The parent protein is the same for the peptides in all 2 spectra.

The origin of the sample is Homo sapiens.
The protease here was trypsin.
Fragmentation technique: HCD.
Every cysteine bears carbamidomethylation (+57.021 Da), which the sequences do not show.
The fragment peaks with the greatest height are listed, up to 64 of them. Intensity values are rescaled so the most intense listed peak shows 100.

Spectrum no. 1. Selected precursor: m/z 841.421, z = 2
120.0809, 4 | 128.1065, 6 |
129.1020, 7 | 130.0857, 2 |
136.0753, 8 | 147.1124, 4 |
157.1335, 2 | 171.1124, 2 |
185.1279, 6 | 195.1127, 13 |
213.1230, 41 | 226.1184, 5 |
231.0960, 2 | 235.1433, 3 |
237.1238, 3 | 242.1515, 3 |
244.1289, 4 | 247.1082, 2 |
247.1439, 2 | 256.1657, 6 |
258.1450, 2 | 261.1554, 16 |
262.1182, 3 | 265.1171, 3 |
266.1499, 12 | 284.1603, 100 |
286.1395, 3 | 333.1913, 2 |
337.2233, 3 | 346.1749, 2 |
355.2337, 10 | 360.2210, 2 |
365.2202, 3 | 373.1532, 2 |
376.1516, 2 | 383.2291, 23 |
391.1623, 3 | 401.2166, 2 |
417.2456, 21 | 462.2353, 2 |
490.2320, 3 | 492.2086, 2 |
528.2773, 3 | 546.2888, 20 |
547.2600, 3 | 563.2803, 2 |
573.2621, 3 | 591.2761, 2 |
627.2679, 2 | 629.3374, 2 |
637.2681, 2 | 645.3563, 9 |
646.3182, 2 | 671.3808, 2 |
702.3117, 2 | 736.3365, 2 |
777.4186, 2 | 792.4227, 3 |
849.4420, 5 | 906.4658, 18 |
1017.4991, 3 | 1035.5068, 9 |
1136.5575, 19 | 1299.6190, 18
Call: [Acetyl]-LGAVYTEGGFVEGVNK (prob. 99%)
Peaks accounted for: y1 = 147.1124; y2 = 261.1554; y3 = 360.2210; y4 = 417.2456; y6 = 645.3563; y7 = 792.4227; y8 = 849.4420; y9 = 906.4658; y10 = 1035.5068; y12 = 1299.6190; b2 = 213.1230; b3 = 284.1603; b4 = 383.2291; b5 = 546.2888; b11 = 1136.5575; y1-H2O = 129.1020; y1-NH3 = 130.0857; y2-NH3 = 244.1289; y10-H2O = 1017.4991; b2-H2O = 195.1127; b3-H2O = 266.1499; b4-H2O = 365.2202; b5-H2O = 528.2773; a1 = 128.1065; a2 = 185.1279; a3 = 256.1657; a4 = 355.2337; internal AV = 171.1124; internal TE = 231.0960; internal YT-CO = 237.1238; internal YT-H2O = 247.1082; internal FV = 247.1439; internal GGF = 262.1182; internal YT = 265.1171; internal VEG = 286.1395; internal EGGF = 391.1623; Imm-F = 120.0809; Imm-Y = 136.0753

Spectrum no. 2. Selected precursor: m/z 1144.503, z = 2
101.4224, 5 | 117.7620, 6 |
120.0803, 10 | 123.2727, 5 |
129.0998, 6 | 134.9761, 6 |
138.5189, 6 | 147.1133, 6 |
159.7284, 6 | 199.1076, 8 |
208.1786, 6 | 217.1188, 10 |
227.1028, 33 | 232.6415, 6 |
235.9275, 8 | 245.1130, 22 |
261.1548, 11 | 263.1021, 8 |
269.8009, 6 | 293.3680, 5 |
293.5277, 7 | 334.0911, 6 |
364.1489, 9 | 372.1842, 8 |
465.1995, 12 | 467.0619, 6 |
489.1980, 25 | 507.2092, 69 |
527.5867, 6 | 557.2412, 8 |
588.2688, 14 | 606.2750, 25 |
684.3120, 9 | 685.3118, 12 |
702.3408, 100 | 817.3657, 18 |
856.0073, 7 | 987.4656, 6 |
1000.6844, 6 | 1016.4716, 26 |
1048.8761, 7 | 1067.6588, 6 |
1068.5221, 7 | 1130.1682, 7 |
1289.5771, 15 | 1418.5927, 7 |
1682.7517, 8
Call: [Acetyl]-TTFDVYTESWAQDPSQENK (prob. 99%)
Peaks accounted for: y1 = 147.1133; y2 = 261.1548; y6 = 702.3408; y7 = 817.3657; y9 = 1016.4716; y11 = 1289.5771; y12 = 1418.5927; y14 = 1682.7517; b2 = 245.1130; b4 = 507.2092; b5 = 606.2750; y3-H2O = 372.1842; y6-NH3 = 685.3118; b2-H2O = 227.1028; b4-H2O = 489.1980; b5-H2O = 588.2688; a2 = 217.1188; internal FD = 263.1021; internal TFD = 364.1489; Imm-F = 120.0803

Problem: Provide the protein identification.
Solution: Bile salt-activated lipase (CEL, P19835).

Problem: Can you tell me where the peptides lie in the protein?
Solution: LGAVYTEGGFVEGVNK (23-38), TTFDVYTESWAQDPSQENK (382-400).

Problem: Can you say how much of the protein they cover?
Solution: Coverage = 35/753 residues = 5%.